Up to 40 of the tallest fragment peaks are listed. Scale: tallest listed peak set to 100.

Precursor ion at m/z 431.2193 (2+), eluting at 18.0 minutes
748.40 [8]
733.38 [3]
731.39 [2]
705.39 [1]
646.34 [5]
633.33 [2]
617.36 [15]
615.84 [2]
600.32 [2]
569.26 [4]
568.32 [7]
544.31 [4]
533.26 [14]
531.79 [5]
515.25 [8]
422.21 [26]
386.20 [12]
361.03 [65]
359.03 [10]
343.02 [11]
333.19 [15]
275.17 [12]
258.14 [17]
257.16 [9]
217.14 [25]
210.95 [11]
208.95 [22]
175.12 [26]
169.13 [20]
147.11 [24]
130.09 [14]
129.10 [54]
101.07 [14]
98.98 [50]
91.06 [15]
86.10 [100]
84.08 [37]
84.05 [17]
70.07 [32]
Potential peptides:
* QSLEEQK | 90%
Calculated mass: 860.4240 Da; Matched intensity: 52%
Marked peaks: [(147.11, "y_1"), (275.17, "y_2"), (533.26, "y_4"), (646.34, "y_5"), (733.38, "y_6"), (129.10, "y_1-H2O"), (130.09, "y_1-NH3"), (257.16, "y_2-H2O"), (258.14, "y_2-NH3"), (386.20, "y_3-H2O"), (515.25, "y_4-H2O"), (569.26, "b_5-H2O"), (101.07, "a_1"), (422.21, "p-H2O++"), (84.05, "imm E-H2O"), (84.08, "imm K-NH3"), (86.10, "imm L/I")]

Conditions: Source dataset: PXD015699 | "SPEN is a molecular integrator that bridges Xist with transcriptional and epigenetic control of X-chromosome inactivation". The analysed material came from Mus musculus. Conditions of this sample: material: nuclear extract; extract: GFP-trap immunoprecipitate. Protein cleavage by trypsin. Acquisition details: instrument Q Exactive HF-X, fragmentation HCD.